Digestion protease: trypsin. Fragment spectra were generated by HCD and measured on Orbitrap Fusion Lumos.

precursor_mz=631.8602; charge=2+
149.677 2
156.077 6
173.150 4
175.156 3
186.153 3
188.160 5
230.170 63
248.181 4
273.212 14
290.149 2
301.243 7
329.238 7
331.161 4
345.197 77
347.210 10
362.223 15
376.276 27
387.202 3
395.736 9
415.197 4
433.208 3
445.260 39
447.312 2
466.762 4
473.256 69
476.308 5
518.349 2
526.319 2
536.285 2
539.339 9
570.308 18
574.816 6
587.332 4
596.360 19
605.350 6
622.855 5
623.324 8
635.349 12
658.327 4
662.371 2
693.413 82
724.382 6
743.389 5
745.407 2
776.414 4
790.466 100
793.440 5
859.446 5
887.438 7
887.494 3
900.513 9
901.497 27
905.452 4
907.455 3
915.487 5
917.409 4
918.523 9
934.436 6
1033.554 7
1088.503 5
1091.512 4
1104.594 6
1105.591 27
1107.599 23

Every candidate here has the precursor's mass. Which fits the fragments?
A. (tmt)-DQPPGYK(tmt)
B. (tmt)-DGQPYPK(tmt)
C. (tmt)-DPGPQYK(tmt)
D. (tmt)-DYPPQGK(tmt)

(tmt)-DQPPGYK(tmt), candidate A.

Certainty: 99%
Peak assignments:
376.276,y1
539.339,y2
596.360,y3
693.413,y4
347.210,y4 2+
790.466,y5
395.736,y5 2+
918.523,y6
345.197,b1
473.256,b2
570.308,b3
724.382,b5
887.438,b6
901.497,y6-NH3
445.260,a2
859.446,a6
622.855,parent-H2O 2+
415.197,internal PPGY
230.170,whole tag